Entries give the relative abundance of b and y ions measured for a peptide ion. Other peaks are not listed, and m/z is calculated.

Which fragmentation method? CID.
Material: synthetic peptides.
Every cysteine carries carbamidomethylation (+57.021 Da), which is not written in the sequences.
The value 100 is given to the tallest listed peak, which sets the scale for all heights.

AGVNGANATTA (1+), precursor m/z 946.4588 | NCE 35
399.199:3%[b5] 470.236:3%[b6] 477.230:7%[y5] 548.267:12%[y6]
584.279:12%[b7] 605.289:10%[y7] 655.316:46%[b8] 719.332:27%[y8]
756.363:54%[b9] 818.400:10%[y9] 857.411:100%[b10] 875.422:41%[y10]

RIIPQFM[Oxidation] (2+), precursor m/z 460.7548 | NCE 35
166.053:3%[y1] 270.192:2%[b2] 313.122:17%[y2] 383.277:100%[b3]
538.233:98%[y4] 608.388:14%[b5] 651.317:2%[y5] 755.456:9%[b6]

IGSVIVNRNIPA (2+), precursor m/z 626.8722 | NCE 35
187.108:15%[y2] 300.192:1%[y3] 357.213:2%[b4] 470.297:3%[b5]
477.280:8%[b9²⁺] 498.303:2%[y9²⁺] 533.822:17%[b10²⁺] 541.819:1%[y10²⁺]
569.366:5%[b6] 570.336:3%[y5] 582.348:8%[b11²⁺] 683.409:1%[b7]
684.379:6%[y6] 783.447:8%[y7] 839.510:3%[b8] 896.531:5%[y8]
953.553:5%[b9] 1066.637:100%[b10]

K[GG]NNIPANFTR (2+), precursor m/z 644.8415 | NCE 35
276.167:2%[y2] 357.188:4%[b2] 423.235:3%[y3] 471.231:3%[b3]
537.278:4%[y4] 557.786:1%[b9²⁺] 584.315:45%[b4] 608.315:4%[y5]
705.368:100%[y6] 752.405:2%[b6] 818.452:8%[y7] 866.448:2%[b7]
932.495:12%[y8] 1013.516:2%[b8] 1046.538:2%[y9] 1114.564:1%[b9]

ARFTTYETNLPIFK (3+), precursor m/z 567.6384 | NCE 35
294.181:14%[y2] 366.226:8%[y6²⁺] 370.690:14%[b6²⁺] 407.265:5%[y3]
416.750:38%[y7²⁺] 435.211:41%[b7²⁺] 476.262:19%[b4] 481.271:32%[y8²⁺]
485.735:30%[b8²⁺] 504.318:100%[y4] 542.757:32%[b9²⁺] 577.309:22%[b5]
599.299:89%[b10²⁺] 613.327:5%[y10²⁺] 617.402:38%[y5] 647.825:8%[b11²⁺]
663.851:5%[y11²⁺] 704.367:22%[b12²⁺] 731.445:38%[y6] 737.385:11%[y12²⁺]
740.373:27%[b6] 777.901:24%[b13²⁺] 815.435:5%[y13²⁺] 832.493:35%[y7]
869.415:22%[b7] 961.535:8%[y8] 970.463:3%[b8]